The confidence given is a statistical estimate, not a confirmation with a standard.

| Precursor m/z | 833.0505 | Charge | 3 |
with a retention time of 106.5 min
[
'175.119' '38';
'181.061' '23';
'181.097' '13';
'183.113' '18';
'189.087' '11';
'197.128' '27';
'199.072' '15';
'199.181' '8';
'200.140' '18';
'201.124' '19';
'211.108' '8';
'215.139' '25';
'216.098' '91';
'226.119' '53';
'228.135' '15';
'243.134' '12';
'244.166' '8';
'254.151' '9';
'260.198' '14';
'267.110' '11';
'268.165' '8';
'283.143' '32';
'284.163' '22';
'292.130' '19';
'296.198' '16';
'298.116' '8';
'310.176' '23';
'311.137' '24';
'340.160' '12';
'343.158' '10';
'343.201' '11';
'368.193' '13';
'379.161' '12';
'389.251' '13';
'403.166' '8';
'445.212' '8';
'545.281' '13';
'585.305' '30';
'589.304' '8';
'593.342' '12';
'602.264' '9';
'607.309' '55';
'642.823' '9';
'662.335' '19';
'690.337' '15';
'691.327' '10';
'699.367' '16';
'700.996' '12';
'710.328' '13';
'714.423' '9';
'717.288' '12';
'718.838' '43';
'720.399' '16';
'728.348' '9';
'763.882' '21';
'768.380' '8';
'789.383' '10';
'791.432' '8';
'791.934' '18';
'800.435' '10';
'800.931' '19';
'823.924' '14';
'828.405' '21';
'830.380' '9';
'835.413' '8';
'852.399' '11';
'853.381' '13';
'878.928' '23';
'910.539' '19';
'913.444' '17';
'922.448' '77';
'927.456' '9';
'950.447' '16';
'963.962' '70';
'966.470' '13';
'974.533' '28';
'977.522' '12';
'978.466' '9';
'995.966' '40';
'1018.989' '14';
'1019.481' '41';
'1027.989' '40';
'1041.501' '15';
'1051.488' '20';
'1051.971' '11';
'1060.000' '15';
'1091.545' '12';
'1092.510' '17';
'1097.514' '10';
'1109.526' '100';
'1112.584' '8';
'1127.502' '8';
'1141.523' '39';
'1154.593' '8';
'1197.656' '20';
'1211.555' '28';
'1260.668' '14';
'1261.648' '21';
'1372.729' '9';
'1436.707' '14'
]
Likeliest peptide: SQYQM(ox)STEEIDRQYETFGLR
Estimated probability: 99%
Not ruled out: none
Modified residues: oxidation on M5; Molecular formula: C106H161N29O39S; Monoisotopic mass: 2496.1227 Da; Precursor mass error: +2.8 ppm; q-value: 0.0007; Residues whose order the peaks leave open: S1-Q2, R12-E15, T16-L19
Peak identities: y1 at 175.12, y5 at 593.34, y9^2+ at 585.31, y10^2+ at 642.82, y11^2+ at 699.37, y12^2+ at 763.88, y13^2+ at 828.41, y14^2+ at 878.93, y15^2+ at 922.45, y16^2+ at 995.97, y17^2+ at 1060.00, y18^2+ at 1141.52, b2 at 216.10, b3 at 379.16, y15-18^2+ at 913.44, y16-64^2+ at 963.96, y17-64^2+ at 1027.99, y17-17^2+ at 1051.49, y18-64^2+ at 1109.53, b2-17 at 199.07

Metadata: Species listed for the study: Caenorhabditis elegans and Homo sapiens. The enzyme used for digestion was trypsin. Which instrument and fragmentation? Q Exactive HF and HCD.